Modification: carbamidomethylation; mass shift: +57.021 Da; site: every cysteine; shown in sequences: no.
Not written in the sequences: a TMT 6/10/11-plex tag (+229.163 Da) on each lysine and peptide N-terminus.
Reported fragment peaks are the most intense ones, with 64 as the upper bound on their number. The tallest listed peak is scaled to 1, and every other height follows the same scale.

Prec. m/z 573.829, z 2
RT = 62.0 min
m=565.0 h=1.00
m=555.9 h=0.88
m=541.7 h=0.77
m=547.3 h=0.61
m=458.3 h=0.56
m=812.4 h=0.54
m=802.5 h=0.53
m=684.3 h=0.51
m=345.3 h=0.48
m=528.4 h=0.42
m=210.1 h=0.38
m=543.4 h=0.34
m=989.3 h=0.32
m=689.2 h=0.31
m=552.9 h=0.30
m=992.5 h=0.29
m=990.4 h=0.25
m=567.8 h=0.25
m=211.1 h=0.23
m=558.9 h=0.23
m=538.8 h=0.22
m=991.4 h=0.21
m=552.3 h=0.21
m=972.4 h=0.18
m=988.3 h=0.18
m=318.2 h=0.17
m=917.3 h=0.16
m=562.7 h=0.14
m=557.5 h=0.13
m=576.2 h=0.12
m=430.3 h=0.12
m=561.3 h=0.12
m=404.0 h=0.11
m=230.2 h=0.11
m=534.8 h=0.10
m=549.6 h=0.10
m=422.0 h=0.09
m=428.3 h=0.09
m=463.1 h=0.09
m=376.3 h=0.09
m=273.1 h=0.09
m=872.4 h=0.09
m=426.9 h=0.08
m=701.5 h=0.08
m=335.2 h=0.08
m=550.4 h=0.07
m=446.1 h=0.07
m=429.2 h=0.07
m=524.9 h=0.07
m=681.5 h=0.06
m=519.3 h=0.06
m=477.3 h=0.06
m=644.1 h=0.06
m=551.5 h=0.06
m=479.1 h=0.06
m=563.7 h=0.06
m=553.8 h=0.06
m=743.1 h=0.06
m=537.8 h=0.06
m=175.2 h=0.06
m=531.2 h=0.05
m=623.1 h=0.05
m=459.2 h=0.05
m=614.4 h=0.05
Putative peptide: DIILQCR - fair; alternatively DLLIQCR - speculative
Observed mass: 1145.643 Da
What each peak is (best match): 175.2: y1 | 335.2: y2 | 463.1: y3 | 576.2: y4 | 689.2: y5 | 802.5: y6 | 458.3: b2 | 684.3: b4 | 812.4: b5 | 972.4: b6 | 446.1: y3-NH3 | 430.3: a2 | 543.4: a3 | 345.3: y5^2 or b1 | 565.0: prec-H2O^2 | 459.2: b2 13C

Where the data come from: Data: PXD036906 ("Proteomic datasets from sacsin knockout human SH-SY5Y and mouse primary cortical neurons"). Organism: Mus musculus. Digestion of the proteins employed trypsin. How were the ions fragmented? By CID. Fragment m/z values are accurate only to about 0.5.